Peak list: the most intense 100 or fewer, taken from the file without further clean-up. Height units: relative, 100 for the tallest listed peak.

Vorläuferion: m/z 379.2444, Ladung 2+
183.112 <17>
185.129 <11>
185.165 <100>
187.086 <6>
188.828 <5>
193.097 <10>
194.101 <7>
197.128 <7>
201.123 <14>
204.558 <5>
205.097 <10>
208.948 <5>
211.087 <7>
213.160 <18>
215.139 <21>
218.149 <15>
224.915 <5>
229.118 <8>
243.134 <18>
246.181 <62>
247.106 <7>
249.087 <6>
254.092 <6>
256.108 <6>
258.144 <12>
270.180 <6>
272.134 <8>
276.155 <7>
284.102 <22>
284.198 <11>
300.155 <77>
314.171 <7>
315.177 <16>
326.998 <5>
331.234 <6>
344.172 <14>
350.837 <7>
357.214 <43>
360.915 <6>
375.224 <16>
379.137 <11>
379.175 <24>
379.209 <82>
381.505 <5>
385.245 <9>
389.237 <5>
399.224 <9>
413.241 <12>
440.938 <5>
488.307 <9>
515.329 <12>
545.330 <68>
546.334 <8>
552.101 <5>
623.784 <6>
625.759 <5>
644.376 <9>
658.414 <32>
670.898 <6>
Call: VLGIEVK (secure, 99%)
Elemental formula: C35H64N8O10 | Mass error: -0.4 ppm | Explained intensity: 55% | Backbone bonds with an ion: 5 of 6 | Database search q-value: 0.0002 | Source protein: 1-acyl-sn-glycerol-3-phosphate acyltransferase (plsC, Q8KAW5) | Organism: Chlorobaculum tepidum
Labelled peaks: y2 +VK (246.18); y3 +E (375.22); y4 +I (488.31); y5 +G (545.33); y6 +L (658.41); b2 +VL (213.16); b3 +G (270.18); y3-H2O (357.21); a2 (185.17); int(EV-CO) (201.12); int(IE-CO) (215.14); int(EV) (229.12); int(IE) (243.13); int(LGI) (284.20); int(GIE) (300.16); int(GIEV) (399.22); int(LGIE) (413.24); y5 iso1 (546.33)

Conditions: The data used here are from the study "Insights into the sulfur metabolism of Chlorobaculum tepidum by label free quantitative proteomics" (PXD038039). Sample from Chlorobaculum tepidum TLS. Conditions of this sample: material: whole cell lysate; time: 40 hours post incubation. The protein sample was treated with trypsin for digestion. MS/MS fragmentation: HCD.